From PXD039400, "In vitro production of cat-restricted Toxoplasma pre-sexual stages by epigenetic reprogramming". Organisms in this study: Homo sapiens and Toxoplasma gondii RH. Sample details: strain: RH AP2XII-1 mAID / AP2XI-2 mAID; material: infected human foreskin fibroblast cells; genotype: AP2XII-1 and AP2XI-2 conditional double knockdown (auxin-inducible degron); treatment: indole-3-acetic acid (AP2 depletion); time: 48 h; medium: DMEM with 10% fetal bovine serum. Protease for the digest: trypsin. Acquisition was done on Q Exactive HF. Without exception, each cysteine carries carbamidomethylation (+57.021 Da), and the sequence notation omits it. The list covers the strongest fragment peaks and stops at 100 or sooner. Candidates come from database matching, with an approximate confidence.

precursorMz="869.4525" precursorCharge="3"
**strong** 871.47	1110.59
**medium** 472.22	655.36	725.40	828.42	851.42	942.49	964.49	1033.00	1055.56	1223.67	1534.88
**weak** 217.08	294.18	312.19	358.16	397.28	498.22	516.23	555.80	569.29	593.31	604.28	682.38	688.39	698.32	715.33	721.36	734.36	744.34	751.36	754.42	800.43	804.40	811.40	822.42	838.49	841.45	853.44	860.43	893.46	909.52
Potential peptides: {"SAVEEVEAGEAPTLIPATSVHQTAAK": "high"}
Molecular formula: C112H184N30O41
Share of listed intensity explained: 44%
Backbone bonds with an ion: 9 of 25
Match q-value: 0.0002
Precursor neutral mass: 2605.336 Da
Ion assignments: internal PTL-H2O = 294.18, internal PTL = 312.19, internal VEE = 358.16, b5-H2O = 498.22, b5 = 516.23, y11²⁺ = 555.80, internal PATSVH = 593.31, y6 = 655.36, b7 = 744.34, y7 = 754.42, y8 = 841.45, y9 = 942.49, y11 = 1110.59, y12 = 1223.67, y15 = 1534.88